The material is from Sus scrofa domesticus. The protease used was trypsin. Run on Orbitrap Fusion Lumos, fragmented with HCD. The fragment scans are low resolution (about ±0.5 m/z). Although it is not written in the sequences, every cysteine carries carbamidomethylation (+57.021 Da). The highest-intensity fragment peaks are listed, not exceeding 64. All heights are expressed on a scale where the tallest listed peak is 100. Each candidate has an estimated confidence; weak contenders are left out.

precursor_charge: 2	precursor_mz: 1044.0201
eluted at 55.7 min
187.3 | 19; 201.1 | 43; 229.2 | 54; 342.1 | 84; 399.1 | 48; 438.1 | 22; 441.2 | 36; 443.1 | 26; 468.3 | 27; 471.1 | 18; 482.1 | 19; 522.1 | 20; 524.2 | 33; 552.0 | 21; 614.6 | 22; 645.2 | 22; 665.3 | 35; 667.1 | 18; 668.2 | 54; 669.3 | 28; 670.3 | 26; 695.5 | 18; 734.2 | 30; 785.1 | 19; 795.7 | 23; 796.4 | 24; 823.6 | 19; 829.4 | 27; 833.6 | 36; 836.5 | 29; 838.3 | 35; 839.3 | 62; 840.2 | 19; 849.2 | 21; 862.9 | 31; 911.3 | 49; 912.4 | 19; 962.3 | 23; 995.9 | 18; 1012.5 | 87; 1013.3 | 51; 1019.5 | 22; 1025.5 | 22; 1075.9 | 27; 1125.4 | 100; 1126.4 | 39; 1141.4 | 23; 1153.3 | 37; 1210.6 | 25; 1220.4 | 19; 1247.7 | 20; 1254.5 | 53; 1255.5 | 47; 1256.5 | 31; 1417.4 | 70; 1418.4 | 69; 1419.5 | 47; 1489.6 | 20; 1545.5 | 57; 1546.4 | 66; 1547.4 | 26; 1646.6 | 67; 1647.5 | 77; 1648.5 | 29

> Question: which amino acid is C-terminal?
Arginine (R)

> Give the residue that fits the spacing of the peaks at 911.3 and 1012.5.
The spacing of 101.2 matches threonine (T), whose residue mass is 101.0.

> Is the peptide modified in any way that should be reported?
Yes, modified as follows: a heavy SILAC label on R21.

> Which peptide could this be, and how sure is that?
DLLVTGAYEITDQSGGAGGPR[Label:13C(6)15N(4)]
Match confidence: 99%
Next best: nothing close

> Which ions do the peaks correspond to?
- y8, 668.2
- y9 +Q, 796.4
- y10 +D, 911.3
- y11 +T, 1012.5
- y12 +I, 1125.4
- y13 +E, 1254.5
- y14 +Y, 1417.4
- y16 +GA, 1545.5
- y17 +T, 1646.6
- y17^2+, 823.6
- b2 +DL, 229.2
- b3 +L, 342.1
- b4 +V, 441.2
- b7 +TGA, 670.3
- b9 +YE, 962.3
- b14-NH3, 1489.6
- a2, 201.1
- y6 or b5-H2O, 524.2
- y8 isotope, 669.3
- y10 isotope, 912.4
- y12 isotope, 1126.4
- y13 isotope, 1255.5
- y14 isotope, 1418.4
- y16 isotope, 1546.4
- y17 isotope, 1647.5

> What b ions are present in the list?
b2, b3, b4, b7 and b9.

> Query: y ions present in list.
y8, y9, y10, y11, y12, y13, y14, y16 and y17.

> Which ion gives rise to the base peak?
The peak at m/z 1125.4 comes from y12, that is, the last 12 residues (ITDQSGGAGGPR), charge 1+.